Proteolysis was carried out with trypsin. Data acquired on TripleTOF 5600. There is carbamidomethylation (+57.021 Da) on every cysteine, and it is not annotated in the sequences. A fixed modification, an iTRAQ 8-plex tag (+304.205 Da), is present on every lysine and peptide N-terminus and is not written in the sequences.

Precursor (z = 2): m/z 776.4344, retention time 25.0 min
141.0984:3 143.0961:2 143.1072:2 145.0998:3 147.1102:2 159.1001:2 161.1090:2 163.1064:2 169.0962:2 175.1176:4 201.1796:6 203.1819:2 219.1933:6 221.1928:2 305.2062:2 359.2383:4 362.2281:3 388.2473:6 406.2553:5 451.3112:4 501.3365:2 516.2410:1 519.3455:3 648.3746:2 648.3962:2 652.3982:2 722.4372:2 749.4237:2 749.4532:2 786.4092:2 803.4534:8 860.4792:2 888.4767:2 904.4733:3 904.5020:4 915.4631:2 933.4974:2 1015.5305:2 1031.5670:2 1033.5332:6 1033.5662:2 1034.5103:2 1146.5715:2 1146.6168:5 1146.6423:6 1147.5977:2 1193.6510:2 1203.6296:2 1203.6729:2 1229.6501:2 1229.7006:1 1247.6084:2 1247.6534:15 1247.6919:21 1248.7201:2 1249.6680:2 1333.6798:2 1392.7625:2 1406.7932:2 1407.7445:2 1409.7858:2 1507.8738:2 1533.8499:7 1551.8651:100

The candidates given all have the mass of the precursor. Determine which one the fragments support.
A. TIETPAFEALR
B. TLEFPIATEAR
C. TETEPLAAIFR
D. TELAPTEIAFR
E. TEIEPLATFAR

A: TIETPAFEALR. Matched fragment ions of the b and y series: 11 for A, 7 for B, 3 for C, 5 for D and 5 for E.

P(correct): 99%
Peak annotations:
- y(1), 175.1176
- y(3), 359.2383
- y(7), 803.4534
- y(8), 904.5020
- y(9), 1033.5332
- y(10), 1146.6168
- b(1), 406.2553
- b(2), 519.3455
- b(3), 648.3962
- b(4), 749.4237
- b(8), 1193.6510
- y(7)-NH3, 786.4092
- y(9)-H2O, 1015.5305
- b(2)-H2O, 501.3365
- prec, 1551.8651